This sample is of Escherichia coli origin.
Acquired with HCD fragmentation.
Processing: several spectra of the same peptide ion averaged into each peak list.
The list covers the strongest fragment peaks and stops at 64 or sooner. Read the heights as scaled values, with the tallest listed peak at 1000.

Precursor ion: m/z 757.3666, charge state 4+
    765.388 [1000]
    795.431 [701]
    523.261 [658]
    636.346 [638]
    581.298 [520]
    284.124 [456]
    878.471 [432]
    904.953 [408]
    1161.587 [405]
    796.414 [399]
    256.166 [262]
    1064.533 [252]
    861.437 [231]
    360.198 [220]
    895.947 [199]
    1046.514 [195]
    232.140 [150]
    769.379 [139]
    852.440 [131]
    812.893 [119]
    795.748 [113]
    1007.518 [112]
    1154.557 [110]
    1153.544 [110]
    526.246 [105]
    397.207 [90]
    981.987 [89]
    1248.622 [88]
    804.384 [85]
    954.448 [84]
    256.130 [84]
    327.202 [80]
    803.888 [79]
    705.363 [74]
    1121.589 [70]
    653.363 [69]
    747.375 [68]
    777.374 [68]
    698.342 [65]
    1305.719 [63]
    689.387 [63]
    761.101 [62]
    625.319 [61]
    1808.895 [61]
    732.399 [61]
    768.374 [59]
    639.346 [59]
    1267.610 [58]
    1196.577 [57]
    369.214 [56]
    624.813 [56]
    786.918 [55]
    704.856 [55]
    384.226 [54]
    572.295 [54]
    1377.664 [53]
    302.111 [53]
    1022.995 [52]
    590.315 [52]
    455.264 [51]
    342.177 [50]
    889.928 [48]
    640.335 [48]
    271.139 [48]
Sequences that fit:
1. IAAGASAVM(ox)VGSM(ox)LAGTEESPGEIELYQGR (90%)
Mods: oxidation on M9 and oxidation on M13 | Monoisotopic mass: 3025.4373 Da | Protein: Inosine-5'-monophosphate dehydrogenase (guaB, P0ADG7) | Stretches of unproven order: I1-A3, G4-A5, S6-G16, T17-E18, G29-R30
Annotated peaks:
232.140 y2
360.198 y3
523.261 y4
636.346 y5
765.388 y6
878.471 y7
1007.518 y8
1064.533 y9
1161.587 y10
581.298 y10^2+
1248.622 y11
624.813 y11^2+
1377.664 y12
804.384 y14^2+
256.166 b3
384.226 b5
747.375 y6-18
861.437 y7-17
572.295 y10-18^2+
271.139 AAGA internal
284.124 PGE internal
397.207 PGEI internal
526.246 PGEIE internal
625.319 y11^2+ isotope